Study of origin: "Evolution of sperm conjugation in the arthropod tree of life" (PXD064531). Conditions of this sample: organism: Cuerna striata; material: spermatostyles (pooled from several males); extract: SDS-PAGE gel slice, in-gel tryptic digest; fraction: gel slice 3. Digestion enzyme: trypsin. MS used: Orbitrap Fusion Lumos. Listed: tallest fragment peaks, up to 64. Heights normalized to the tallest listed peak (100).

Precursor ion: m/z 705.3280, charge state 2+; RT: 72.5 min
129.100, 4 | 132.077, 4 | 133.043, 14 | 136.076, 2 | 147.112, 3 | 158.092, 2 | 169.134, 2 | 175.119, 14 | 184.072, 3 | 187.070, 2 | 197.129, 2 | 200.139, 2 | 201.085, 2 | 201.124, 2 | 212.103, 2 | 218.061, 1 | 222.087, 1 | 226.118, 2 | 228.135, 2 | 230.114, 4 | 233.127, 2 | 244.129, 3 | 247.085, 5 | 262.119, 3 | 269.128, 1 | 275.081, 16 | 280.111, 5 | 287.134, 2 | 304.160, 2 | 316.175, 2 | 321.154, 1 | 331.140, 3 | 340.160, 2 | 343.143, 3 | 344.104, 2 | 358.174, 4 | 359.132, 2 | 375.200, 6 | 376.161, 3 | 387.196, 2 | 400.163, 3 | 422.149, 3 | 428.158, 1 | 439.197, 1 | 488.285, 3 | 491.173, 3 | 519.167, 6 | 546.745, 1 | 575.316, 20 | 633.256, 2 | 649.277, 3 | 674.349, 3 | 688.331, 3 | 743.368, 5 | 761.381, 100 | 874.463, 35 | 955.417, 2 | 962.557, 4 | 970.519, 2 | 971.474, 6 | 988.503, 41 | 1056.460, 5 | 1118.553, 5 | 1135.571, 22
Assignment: GGC[+57.0215]FNLGESLAER
Confidence in the match: 0.99
Calculated mass: 1408.6405 Da; Precursor mass error: +0.7 ppm; Share of listed intensity explained: 78%; Backbone bonds with an ion: 9 of 12; Protein: Uncharacterized protein (g.23206, A0A1B6GWR3)
Assignments:
175.12: y1
304.16: y2
375.20: y3
488.29: y4
575.32: y5
761.38: y7
874.46: y8
988.50: y9
1135.57: y10
275.08: b3
422.15: b4
649.28: b6
158.09: y1-NH3
287.13: y2-NH3
358.17: y3-NH3
743.37: y7-H2O
971.47: y9-NH3
1118.55: y10-NH3
519.17: b5-NH3
247.09: a3
187.07: int(GE)
200.14: int(NL-CO)
201.09: int(AE)
201.12: int(SL)
218.06: int(GC[+57.0215])
228.14: int(NL)
262.12: int(FN)
133.04: imm(C(cam))